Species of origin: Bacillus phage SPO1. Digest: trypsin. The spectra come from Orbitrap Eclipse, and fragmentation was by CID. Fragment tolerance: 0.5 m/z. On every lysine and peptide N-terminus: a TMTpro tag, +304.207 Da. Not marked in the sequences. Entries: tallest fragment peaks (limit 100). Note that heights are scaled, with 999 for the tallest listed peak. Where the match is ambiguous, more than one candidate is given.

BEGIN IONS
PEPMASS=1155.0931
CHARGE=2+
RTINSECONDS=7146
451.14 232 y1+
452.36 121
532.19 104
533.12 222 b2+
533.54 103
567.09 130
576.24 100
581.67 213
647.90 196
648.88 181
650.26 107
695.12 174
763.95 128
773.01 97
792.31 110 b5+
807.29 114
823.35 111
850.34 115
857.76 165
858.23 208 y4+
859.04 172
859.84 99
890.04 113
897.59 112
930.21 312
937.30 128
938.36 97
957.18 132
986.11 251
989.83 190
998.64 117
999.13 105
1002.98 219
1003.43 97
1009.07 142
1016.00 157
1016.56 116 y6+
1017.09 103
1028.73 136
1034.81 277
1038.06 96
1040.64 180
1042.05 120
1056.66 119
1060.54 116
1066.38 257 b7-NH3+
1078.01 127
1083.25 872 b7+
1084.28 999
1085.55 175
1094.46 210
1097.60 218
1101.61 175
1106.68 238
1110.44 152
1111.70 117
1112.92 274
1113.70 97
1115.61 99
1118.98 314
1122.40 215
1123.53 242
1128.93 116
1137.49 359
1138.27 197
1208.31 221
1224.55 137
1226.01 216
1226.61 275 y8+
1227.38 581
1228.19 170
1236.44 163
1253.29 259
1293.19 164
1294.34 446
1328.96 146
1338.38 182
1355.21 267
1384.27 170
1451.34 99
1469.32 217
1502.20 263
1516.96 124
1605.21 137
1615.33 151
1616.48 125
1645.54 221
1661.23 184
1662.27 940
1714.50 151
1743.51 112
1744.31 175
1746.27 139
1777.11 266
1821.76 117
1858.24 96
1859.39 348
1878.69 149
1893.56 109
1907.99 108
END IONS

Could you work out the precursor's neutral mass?
The m/z less the proton mass (1.00728), all multiplied by 2, is 2308.172 Da.

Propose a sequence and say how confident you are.
IDDGSYQPISAYEDK
Confidence: confident

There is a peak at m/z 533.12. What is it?
m/z 533.12 is due to b2+, that is, the first 2 residues (ID), charge 1+.

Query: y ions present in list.
y1, y4, y6 and y8.